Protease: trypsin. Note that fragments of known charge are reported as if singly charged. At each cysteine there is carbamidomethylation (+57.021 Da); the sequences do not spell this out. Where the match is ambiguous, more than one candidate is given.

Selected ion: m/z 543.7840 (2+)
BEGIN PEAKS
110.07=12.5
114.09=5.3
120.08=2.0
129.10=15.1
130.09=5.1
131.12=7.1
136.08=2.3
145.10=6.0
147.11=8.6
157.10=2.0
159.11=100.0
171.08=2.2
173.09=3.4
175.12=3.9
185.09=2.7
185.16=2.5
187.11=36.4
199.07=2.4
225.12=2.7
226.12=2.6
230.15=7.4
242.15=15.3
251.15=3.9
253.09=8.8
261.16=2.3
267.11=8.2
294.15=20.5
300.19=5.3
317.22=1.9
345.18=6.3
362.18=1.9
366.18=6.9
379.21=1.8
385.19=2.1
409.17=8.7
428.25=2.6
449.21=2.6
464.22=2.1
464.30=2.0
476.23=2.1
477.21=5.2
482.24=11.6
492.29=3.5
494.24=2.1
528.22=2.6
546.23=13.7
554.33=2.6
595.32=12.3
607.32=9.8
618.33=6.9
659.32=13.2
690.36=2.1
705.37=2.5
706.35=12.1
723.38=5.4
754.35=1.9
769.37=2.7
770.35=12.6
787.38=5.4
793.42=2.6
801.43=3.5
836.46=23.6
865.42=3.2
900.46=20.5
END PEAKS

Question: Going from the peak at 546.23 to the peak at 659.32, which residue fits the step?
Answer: The residue matching the gap of 113.09 is leucine or isoleucine (L/I), residue mass 113.08.

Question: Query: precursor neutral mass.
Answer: First m/z − 1.00728, then × 2: 1085.553 Da.

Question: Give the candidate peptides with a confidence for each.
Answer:
#1 SVLQLHDM[Oxidation]K (firm)

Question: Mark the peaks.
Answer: y1+ 147.11 | y2+ 294.15 | y3+ 409.17 | y4+ 546.23 | y5+ 659.32 | y6+ 787.38 | y7+ 900.46 | b2+ 187.11 | b3+ 300.19 | b4+ 428.25 | b7+ 793.42 | y1-H2O+ 129.10 | y1-NH3+ 130.09 | y2-CH4SO+ 230.15 | y3-CH4SO+ 345.18 | y4-CH4SO+ 482.24 | y4-H2O+ 528.22 | y5-CH4SO+ 595.32 | y6-CH4SO+ 723.38 | y6-H2O+ 769.37 | y6-NH3+ 770.35 | y6-H2O++ 385.19 | y7-CH4SO+ 836.46 | a2+ 159.11 | internal-LQ 242.15 | internal-LH 251.15 | internal-HD 253.09 | internal-LHD 366.18 | internal-QLH 379.21 | internal-LQLH 492.29 | internal-QLHD 494.24 | H immonium 110.07

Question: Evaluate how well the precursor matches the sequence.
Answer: Error in ppm: -0.4 (calculated m/z 543.7842).